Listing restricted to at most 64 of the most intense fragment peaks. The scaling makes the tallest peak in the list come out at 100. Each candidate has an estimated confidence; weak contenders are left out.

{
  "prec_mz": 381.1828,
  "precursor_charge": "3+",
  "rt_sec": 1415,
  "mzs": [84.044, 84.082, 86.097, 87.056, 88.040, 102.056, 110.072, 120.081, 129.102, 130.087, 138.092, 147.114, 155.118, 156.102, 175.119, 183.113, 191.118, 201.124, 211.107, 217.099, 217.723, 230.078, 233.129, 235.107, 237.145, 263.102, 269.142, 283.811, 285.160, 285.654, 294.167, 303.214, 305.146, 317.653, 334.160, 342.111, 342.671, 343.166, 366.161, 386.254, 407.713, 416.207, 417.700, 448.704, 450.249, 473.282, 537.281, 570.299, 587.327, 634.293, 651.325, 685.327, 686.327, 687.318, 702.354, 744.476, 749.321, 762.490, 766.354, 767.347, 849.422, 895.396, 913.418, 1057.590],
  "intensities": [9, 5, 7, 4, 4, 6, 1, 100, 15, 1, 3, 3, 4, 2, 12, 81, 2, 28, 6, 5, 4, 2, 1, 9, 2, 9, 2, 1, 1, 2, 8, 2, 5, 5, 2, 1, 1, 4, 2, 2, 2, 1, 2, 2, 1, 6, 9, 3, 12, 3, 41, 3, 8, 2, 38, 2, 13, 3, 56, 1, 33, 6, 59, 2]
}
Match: EVFDNSM(+15.99)KR, probability 99%
PTMs: oxidation on M7 | Precursor error: +2.8 ppm | Matched intensity: 72% | Source protein: Transformation/transcription domain-associated protein (TRRAP, Q9Y4A5) | Residues: 2460-2468 | Protein's organism: Homo sapiens | Precursor neutral mass: 1140.527 Da | Order not shown by the fragments: E1-V2
Matched peaks: y1 +R 175.119, y2 +K 303.214, y3 +M(+15.99) 450.249, y4 +S 537.281, y4(2+) 269.142, y5 +N 651.325, y6 +D 766.354, y7 +F 913.418, y7(3+) 305.146, y3-64 386.254, y4-64 473.282, y4-64(2+) 237.145, y5-64 587.327, y5-17 634.293, y5-17(2+) 317.653, y6-64 702.354, y6-17 749.321, y7-64 849.422, y7-17(2+) 448.704, b2-18 211.107, a1 102.056, a2 201.124, int DN 230.078, int FD-28 235.107, int FD 263.102, imm. E-18 84.044, imm. K-17 84.082, imm. N 87.056, imm. D 88.040, imm. F 120.081

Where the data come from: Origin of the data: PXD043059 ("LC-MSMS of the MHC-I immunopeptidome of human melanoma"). Sample organism: Homo sapiens. Conditions of this sample: extract: MHC class I immunoprecipitated peptides. Protease digestion: not performed. Instrument: orbitrap.